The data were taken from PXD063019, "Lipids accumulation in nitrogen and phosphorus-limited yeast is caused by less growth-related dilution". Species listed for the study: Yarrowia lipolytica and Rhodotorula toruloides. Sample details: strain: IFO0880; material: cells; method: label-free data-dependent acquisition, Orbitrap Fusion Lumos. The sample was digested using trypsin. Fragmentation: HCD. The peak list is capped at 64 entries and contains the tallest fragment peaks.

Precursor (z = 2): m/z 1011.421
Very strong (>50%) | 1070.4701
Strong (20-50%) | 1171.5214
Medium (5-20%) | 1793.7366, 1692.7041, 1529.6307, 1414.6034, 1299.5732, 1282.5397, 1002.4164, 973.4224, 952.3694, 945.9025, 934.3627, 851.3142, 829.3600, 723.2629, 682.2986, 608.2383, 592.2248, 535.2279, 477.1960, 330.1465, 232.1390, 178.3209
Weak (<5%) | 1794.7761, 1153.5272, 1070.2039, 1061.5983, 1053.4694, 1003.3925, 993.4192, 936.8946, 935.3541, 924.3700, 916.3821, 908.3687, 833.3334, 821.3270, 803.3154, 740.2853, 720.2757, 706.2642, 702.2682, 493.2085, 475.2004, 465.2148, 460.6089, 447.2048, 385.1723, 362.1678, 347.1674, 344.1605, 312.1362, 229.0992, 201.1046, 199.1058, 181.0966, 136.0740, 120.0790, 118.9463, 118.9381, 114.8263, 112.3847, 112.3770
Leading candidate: MPTYDDQTPGSFFGMDGR
Confidence: secure, 99%
Mods: none; Molecular formula: C87H124N22O30S2; Share of listed intensity explained: 85%; Cleavages seen: 15 of 17; Measured neutral mass: 2020.827 Da; Order not shown by the fragments: G14-M15, G17-R18
Peak identities: y10 1070.47, y11 1171.52, y2 232.14, y14 1529.63, y13 1414.60, y12 1299.57, b3 330.15, b8 952.37, y17++ 945.90, y5 535.23, y15 1692.70, b6 723.26, precursor-H2O++ 1002.42, internal-PTYD 477.20, internal-PTYDD 592.22, y6 682.30, y16 1793.74, b5 608.24, y12-NH3 1282.54, b7 851.31, y9 973.42, b8-H2O 934.36, y7 829.36, b4 493.21, y3 347.17, y8 916.38, a2 201.10, internal-PTY 362.17, b4-H2O 475.20, b2 229.10, y11-H2O 1153.53, internal-PTY-H2O 344.16, internal-PT-H2O 181.10, y17-H2O++ 936.89, b3-H2O 312.14, a8 924.37, internal-PT 199.11, b8-NH3 935.35, a4 465.21, Y immonium 136.07, F immonium 120.08